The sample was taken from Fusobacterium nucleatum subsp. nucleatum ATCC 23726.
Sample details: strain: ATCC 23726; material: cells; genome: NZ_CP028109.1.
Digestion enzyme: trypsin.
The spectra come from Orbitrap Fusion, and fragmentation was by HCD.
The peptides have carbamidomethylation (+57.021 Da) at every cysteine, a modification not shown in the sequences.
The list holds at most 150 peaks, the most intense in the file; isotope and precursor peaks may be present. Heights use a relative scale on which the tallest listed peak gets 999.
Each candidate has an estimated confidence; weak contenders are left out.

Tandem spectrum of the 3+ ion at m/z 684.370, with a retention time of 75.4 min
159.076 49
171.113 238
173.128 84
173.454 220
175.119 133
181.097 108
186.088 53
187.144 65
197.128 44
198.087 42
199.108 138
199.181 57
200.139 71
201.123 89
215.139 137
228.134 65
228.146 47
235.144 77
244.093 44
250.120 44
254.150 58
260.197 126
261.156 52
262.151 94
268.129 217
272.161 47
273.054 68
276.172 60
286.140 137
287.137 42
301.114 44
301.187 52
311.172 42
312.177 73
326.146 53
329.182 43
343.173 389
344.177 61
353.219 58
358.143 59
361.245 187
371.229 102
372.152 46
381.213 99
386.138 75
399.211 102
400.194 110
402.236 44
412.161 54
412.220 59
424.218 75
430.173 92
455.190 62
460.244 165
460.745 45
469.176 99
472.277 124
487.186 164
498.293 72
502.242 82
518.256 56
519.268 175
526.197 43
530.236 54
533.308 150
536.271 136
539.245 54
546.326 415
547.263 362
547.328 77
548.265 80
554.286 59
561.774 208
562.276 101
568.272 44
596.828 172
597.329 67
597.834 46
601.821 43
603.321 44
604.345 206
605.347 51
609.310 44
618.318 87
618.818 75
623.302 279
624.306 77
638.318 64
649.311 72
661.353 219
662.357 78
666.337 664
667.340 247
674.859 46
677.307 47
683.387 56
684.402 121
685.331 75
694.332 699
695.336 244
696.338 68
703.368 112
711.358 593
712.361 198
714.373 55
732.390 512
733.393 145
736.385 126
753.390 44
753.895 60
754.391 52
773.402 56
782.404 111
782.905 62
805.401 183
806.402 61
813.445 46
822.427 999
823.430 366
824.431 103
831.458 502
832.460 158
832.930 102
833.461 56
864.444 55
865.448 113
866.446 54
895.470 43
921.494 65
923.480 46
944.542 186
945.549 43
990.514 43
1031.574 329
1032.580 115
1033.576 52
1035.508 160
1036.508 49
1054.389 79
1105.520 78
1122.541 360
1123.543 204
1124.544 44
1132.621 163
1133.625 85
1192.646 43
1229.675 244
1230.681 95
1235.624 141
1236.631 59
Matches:
1. RADGFFKPTSIVADGQTLK [0.99]
PTMs: none | Monoisotopic mass: 2050.0847 Da | Explained intensity: 59% | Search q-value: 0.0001 | From protein: ABC transporter, substrate-binding protein, family 5 (HMPREF0397_1636, D5REK1) | Residues: 135-153 | Protein's organism: Fusobacterium nucleatum | Observed mass: 2050.088 Da | Order not shown by the fragments: R1-A2, G15-Q16, L18-K19
Annotated peaks:
260.197  y2
361.245  y3
546.326  y5
661.353  y6
732.390  y7
831.458  y8
944.542  y9
1031.574  y10
1132.621  y11
1229.675  y12
228.146  b2
343.173  b3
400.194  b4
547.263  b5
694.332  b6
822.427  b7
460.244  b8++
554.286  b10++
753.390  b14++
472.277  y4-NH3
714.373  y7-H2O
813.445  y8-H2O
326.146  b3-NH3
530.236  b5-NH3
677.307  b6-NH3
805.401  b7-NH3
601.821  b11-H2O++
519.268  a5
666.337  a6
171.113  int(VA)
173.128  int(SI-CO)
181.097  int(PT-H2O)
186.088  int(GQ)
187.144  int(TL-CO)
197.128  int(TL-H2O)
199.108  int(PT)
201.123  int(SI)
215.139  int(TL)
244.093  int(ADG)
268.129  int(PTS-H2O)
276.172  int(FK)
286.140  int(PTS)
287.137  int(GQT)
301.114  int(DGQ)
371.229  int(SIVA)
372.152  int(ADGQ)
498.293  int(PTSIV)
344.177  b3 13C
460.745  b8++ 13C
547.328  y5 13C
548.265  b5 13C
662.357  y6 13C
667.340  a6 13C
695.336  b6 13C
696.338  b6 13C2
733.393  y7 13C
753.895  b14++ 13C
754.391  b14++ 13C2
806.402  b7-NH3 13C
823.430  b7 13C
824.431  b7 13C2
832.460  y8 13C
833.461  y8 13C2
945.549  y9 13C
1032.580  y10 13C
1033.576  y10 13C2
1133.625  y11 13C
1230.681  y12 13C